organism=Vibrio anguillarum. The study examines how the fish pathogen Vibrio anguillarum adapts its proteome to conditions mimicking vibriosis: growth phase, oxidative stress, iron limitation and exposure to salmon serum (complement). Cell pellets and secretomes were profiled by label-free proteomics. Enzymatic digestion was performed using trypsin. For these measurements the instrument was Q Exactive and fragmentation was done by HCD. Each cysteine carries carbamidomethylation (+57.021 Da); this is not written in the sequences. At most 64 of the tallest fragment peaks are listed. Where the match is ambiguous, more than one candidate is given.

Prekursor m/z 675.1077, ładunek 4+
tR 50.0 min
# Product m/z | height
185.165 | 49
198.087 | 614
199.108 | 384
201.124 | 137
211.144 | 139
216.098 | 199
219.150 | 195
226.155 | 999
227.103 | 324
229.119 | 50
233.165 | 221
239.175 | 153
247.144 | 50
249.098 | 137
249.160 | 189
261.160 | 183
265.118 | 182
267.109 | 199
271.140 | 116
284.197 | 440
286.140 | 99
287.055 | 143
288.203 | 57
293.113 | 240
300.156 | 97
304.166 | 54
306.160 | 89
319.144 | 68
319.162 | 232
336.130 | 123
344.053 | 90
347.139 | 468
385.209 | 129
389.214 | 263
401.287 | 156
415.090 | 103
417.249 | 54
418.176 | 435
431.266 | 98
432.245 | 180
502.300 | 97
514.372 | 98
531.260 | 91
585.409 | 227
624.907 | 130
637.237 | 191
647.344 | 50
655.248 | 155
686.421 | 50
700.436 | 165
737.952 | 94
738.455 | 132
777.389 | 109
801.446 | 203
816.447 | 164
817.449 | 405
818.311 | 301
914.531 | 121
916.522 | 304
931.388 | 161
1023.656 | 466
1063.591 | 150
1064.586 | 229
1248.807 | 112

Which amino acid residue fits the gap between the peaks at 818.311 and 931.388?
It works out to 113.077, which fits leucine or isoleucine (L/I) (residue mass 113.084).

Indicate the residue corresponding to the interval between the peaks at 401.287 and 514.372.
With a residue mass of 113.084, leucine or isoleucine (L/I) matches the gap of 113.085.

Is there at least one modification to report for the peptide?
Nope.

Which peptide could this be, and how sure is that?
EHSWDYIYEPEPKPLLDALLLR - 99%

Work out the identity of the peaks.
b2-H2O at 249.098, b2 at 267.109, y2 at 288.203, int. LDA at 300.156, b3-H2O at 336.130, y3 at 401.287, y4 at 514.372, y5 at 585.409, y11^2 at 624.907, b5-H2O at 637.237, b5 at 655.248, y6 at 700.436, y13^2 at 737.952, y13^2 13C at 738.455, b6 at 818.311, b7 at 931.388, y9 at 1023.656, y11 at 1248.807

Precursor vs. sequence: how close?
Theoretical m/z 675.1035; mass error +6.2 ppm.

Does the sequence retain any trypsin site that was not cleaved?
The peptide contains none.

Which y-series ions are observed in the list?
y2, y3, y4, y5, y6, y9, y11 and y13.